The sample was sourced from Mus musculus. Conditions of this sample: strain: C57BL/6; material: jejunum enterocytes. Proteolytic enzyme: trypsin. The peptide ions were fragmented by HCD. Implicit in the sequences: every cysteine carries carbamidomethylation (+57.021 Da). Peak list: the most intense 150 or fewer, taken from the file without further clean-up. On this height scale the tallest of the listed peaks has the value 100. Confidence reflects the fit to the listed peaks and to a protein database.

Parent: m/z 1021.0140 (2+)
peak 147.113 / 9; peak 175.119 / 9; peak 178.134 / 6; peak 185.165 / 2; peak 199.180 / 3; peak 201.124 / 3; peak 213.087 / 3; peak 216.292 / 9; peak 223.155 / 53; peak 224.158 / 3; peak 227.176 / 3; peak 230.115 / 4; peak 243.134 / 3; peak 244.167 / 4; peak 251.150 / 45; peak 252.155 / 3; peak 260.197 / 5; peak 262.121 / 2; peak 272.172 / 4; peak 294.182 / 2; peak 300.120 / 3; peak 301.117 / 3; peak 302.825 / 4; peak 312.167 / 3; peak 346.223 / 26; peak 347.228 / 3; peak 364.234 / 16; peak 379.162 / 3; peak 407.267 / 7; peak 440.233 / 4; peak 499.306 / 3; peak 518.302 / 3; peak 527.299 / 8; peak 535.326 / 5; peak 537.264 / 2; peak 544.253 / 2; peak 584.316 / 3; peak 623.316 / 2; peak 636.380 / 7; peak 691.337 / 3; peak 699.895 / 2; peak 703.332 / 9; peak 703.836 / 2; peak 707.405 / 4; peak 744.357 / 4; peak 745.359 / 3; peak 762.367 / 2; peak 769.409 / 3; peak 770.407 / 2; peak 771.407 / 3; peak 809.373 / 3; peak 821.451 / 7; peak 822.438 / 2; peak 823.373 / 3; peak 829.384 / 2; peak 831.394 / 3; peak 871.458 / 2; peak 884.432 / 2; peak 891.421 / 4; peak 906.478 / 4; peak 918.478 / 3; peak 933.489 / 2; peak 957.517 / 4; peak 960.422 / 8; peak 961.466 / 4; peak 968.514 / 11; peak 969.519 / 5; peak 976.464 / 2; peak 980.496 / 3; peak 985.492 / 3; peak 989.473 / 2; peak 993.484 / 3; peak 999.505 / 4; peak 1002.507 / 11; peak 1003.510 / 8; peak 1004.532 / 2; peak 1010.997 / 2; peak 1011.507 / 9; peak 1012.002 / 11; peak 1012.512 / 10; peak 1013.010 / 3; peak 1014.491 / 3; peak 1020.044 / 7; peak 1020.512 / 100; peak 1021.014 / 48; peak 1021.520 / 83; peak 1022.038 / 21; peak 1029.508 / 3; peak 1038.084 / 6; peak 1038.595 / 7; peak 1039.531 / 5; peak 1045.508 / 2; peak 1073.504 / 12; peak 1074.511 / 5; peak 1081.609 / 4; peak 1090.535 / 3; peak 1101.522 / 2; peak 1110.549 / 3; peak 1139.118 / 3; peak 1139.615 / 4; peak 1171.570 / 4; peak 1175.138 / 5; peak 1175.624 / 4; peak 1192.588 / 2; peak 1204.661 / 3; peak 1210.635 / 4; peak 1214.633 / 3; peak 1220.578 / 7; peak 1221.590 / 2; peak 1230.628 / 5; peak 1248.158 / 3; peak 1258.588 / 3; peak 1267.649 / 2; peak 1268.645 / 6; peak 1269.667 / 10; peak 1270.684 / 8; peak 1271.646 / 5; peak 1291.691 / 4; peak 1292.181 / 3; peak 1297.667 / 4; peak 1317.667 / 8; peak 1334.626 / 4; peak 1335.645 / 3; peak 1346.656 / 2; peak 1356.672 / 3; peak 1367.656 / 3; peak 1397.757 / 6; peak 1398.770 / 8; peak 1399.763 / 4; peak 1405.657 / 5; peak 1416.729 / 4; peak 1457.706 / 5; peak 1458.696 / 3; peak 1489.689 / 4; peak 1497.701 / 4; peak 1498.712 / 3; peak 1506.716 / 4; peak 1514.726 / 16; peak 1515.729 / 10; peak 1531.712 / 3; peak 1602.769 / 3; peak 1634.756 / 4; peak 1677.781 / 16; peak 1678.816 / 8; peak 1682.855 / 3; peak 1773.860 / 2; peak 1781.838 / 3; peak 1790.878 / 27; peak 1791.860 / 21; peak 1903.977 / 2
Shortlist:
1. HILYGCSEIFNATQFIK - 99%
Chemical formula: C94H141N23O26S
Precursor error: -0.2 ppm
Bonds covered: 16 of 16
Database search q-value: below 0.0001
Protein match: Sec1 family domain-containing protein 1 (Scfd1, Q8BRF7)
Measured neutral mass: 2040.013 Da
Residues the ladder does not order: none
Fragment assignments:
* 147.113 = y1
* 199.180 = int. IL-CO
* 223.155 = a2
* 224.158 = a2 isotope
* 227.176 = int. IL
* 230.115 = int. TQ
* 243.134 = int. EI
* 251.150 = b2
* 252.155 = b2 isotope
* 260.197 = y2
* 262.121 = int. FN
* 346.223 = b3-H2O
* 347.228 = b3-H2O isotope
* 364.234 = b3
* 407.267 = y3
* 499.306 = a4
* 518.302 = y4-NH3
* 527.299 = b4
* 535.326 = y4
* 537.264 = b9^2
* 584.316 = b5
* 636.380 = y5
* 703.332 = b12^2
* 703.836 = b12^2 isotope
* 707.405 = y6
* 744.357 = b6
* 745.359 = b6 isotope
* 809.373 = b14-NH3^2
* 821.451 = y7
* 831.394 = b7
* 891.421 = b15^2
* 960.422 = b8
* 968.514 = y8
* 969.519 = y8 isotope
* 1021.014 = prec^2
* 1021.520 = prec^2 isotope
* 1045.508 = a9
* 1073.504 = b9
* 1074.511 = b9 isotope
* 1081.609 = y9
* 1192.588 = a10
* 1210.635 = y10
* 1220.578 = b10
* 1221.590 = b10 isotope
* 1297.667 = y11
* 1334.626 = b11
* 1405.657 = b12
* 1457.706 = y12
* 1489.689 = b13-NH3
* 1497.701 = y13-NH3
* 1498.712 = y13-NH3 isotope
* 1506.716 = b13
* 1514.726 = y13
* 1515.729 = y13 isotope
* 1634.756 = b14
* 1677.781 = y14
* 1773.860 = y15-NH3
* 1781.838 = b15
* 1790.878 = y15
* 1903.977 = y16